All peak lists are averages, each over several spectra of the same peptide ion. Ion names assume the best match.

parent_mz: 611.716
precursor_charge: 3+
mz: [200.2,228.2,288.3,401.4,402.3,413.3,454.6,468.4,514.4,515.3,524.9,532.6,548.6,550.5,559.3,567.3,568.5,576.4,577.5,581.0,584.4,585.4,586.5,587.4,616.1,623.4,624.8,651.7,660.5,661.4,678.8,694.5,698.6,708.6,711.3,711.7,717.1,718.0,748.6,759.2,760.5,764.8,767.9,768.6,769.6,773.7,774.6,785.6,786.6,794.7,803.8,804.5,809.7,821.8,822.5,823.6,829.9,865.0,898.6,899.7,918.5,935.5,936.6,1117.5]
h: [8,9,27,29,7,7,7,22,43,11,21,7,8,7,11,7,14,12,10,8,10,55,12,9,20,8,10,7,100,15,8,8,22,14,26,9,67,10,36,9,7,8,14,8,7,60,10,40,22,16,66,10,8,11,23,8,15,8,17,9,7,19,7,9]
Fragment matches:
288.3 y2
401.4 y3
514.4 y4
585.4 y5
698.6 y6
785.6 y7
898.6 y8
711.3 y13(2+)
767.9 y14(2+)
803.8 y15(2+)
228.2 b2
413.3 b4
623.4 b6
694.5 b7
822.5 b8
935.5 b9
468.4 b9(2+)
524.9 b10(2+)
624.8 b12(2+)
660.5 b13(2+)
717.1 b14(2+)
773.7 b15(2+)
567.3 y5-H2O
759.2 y14-H2O(2+)
804.5 b8-H2O
918.5 b9-NH3
616.1 b12-H2O(2+)
651.7 b13-H2O(2+)
200.2 a2
568.5 b11(2+) or y5-NH3
402.3 y3 M+1
515.3 y4 M+1
586.5 y5 M+1
786.6 y7 M+1
823.6 b8 M+1
899.7 y8 M+1
936.6 b9 M+1
Sequence: NIANPIAQILSLALLLR
Certainty: 0.99
Next best: n/a
Modified residues: none
Formula: C84H149N23O22
Monoisotopic mass: 1832.1248 Da
Protein match: 3-isopropylmalate dehydrogenase (leuB, P30125)
Protein positions: 294-310

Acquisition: The sample material stems from Escherichia coli. The fragments were produced by CID. MS2 resolution: low (0.5 m/z tolerance).